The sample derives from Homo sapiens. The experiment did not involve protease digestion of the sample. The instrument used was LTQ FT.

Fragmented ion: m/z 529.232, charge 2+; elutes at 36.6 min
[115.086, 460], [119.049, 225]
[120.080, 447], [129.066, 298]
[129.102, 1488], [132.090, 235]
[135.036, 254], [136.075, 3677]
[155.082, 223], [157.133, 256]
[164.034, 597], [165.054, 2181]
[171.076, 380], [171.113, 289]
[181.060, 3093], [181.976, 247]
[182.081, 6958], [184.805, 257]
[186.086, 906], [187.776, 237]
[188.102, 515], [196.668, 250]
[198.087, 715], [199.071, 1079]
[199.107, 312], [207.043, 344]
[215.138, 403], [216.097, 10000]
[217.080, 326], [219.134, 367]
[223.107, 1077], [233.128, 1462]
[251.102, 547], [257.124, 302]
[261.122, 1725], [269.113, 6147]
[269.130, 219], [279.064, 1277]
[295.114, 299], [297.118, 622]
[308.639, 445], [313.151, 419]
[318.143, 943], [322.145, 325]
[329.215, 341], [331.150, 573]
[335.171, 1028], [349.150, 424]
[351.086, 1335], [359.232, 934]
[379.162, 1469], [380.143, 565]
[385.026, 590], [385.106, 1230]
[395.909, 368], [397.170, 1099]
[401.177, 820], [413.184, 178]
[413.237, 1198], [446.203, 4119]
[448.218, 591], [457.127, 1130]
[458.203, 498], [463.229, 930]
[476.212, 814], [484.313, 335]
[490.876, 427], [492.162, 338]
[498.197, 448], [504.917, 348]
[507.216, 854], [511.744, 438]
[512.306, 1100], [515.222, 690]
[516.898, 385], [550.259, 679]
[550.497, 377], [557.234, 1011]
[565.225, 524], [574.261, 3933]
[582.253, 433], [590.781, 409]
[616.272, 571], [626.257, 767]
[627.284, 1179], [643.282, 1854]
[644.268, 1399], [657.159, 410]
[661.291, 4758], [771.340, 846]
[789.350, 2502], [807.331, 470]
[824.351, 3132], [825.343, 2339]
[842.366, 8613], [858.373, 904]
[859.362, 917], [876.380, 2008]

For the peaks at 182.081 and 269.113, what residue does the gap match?
With a residue mass of 87.032, serine (S) matches the gap of 87.032.

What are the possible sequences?
SQPYGQQSY
Match confidence: 0.99

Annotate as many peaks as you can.
b2	216.097
y7	842.366
y1	182.081
y2	269.113
b6	661.291
int. QPYG	446.203
int. PYGQQ	574.261
imm. Y	136.075
y7-18	824.351
b7	789.350
y7-17	825.343
b8	876.380
b6-18	643.282
int. PY	261.122
y3-18	379.162
int. PY-28	233.128
b6-17	644.268
y3	397.170
b2-17	199.071
int. PYG	318.143
b8-17	859.362
int. GQ	186.086
b8-18	858.373
y4-18	507.216
b7-18	771.340
int. GQQS	401.177
b4	476.212
b2-18	198.087
b5-18	515.222
a4	448.218
y3-17	380.143
y2-18	251.102
y5-17	565.225
a2	188.102
b4-18	458.203
y5	582.253
int. YGQ	349.150
b3	313.151
int. QQ	257.124